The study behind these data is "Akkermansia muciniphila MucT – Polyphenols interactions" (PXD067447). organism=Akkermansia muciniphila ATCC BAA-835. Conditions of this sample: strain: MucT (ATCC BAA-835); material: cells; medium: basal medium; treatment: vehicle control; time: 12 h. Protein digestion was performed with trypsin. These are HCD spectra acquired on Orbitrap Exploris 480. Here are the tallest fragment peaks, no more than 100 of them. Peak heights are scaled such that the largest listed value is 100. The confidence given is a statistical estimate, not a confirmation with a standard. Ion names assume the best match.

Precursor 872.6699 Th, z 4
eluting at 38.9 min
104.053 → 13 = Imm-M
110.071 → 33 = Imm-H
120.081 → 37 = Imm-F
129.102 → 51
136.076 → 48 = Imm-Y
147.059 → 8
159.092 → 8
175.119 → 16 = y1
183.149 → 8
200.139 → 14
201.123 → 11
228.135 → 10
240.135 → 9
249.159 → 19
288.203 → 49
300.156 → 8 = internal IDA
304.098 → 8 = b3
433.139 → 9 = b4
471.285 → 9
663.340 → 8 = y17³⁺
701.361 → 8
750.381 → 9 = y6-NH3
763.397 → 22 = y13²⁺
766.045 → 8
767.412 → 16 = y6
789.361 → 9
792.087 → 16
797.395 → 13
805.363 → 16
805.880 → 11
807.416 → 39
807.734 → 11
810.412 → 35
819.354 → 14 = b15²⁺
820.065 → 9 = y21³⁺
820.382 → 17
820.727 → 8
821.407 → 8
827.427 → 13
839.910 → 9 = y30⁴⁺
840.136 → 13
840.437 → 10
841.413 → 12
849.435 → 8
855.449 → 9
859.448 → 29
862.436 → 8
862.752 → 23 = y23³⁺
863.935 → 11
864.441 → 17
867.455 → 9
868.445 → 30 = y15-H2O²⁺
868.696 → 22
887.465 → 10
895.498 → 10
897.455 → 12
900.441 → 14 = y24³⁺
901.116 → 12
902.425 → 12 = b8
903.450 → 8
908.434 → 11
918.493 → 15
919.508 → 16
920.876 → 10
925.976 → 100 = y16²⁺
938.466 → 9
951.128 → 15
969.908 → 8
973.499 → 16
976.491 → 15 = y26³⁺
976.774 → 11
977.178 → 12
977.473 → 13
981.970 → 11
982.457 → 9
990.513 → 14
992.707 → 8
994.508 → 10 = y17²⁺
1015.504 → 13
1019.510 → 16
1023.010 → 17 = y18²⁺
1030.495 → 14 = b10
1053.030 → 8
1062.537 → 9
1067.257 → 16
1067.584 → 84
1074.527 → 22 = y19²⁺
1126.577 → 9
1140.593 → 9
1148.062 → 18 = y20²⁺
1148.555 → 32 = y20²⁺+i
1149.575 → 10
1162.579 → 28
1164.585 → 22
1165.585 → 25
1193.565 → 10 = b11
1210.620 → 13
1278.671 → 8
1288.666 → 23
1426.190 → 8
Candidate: MGDEKDLLGAYFCGHPLDSMRGVIDAEKYTR
How sure: 90%
PTMs: none
Chemical formula: C151H235N41O48S3
Monoisotopic mass: 3486.6370 Da
Precursor error: +3.9 ppm
From protein: DNA polymerase III subunit alpha (Amuc_0374, B2UNA1)
Measured neutral mass: 3486.650 Da
Order taken from the database: G2-D3, D6-L7, G9-A10, P16-D18, S19-D25, A26-T30